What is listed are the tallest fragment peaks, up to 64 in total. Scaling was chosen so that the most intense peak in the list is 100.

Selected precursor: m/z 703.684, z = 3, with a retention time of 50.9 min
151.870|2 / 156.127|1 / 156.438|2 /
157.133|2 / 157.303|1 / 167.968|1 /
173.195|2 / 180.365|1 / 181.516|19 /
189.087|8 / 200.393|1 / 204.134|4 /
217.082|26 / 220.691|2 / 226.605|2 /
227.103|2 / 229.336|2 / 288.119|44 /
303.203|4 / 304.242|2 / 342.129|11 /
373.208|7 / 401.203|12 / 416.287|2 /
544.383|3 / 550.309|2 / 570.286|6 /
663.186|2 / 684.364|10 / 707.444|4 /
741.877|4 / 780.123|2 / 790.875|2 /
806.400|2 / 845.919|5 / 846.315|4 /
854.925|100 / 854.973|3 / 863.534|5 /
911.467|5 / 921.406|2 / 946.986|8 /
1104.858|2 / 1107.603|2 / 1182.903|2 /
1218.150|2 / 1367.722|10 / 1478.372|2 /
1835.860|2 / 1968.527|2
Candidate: SEAIPEDPYEDGVYKIVGK
Assignment confidence: 99%
Mods: none
Share of listed intensity explained: 79%
Bonds covered: 13 of 18
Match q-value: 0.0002
From protein: Protein disulfide-isomerase (PDI, O48949)
Residues: 383-401
Residues the ladder does not order: S1-E2, P8-Y9, E10-D11, G12-V13, G18-K19
Peak assignments: {"y2": 204.134, "y3": 303.203, "y4": 416.287, "y5": 544.383, "y6": 707.444, "y8": 863.534, "y10": 1107.603, "y12": 1367.722, "y12 2+": 684.364, "y13 2+": 741.877, "y14 2+": 806.400, "y15 2+": 854.925, "y16 2+": 911.467, "y17 2+": 946.986, "b2": 217.082, "b3": 288.119, "b4": 401.203, "y15-H2O 2+": 845.919, "a2": 189.087, "a4": 373.208, "PE internal": 227.103, "PED internal": 342.129}

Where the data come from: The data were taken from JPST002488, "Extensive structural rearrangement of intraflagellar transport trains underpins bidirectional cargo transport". The sample is from Chlamydomonas reinhardtii. Experimental condition: strain: CC-4422 (dhc1b-3, mt+); genotype: dhc1b-3 temperature-sensitive dynein-2 heavy chain mutant; material: cilia; treatment: 34 °C for 10 hours, in situ DSSO cross-linking; medium: Tris-acetate-phosphate (TAP); extract: DSSO cross-linked peptides, size exclusion chromatography fraction; fraction: SEC C4. Protein cleavage by trypsin. Source instrument: Orbitrap Eclipse.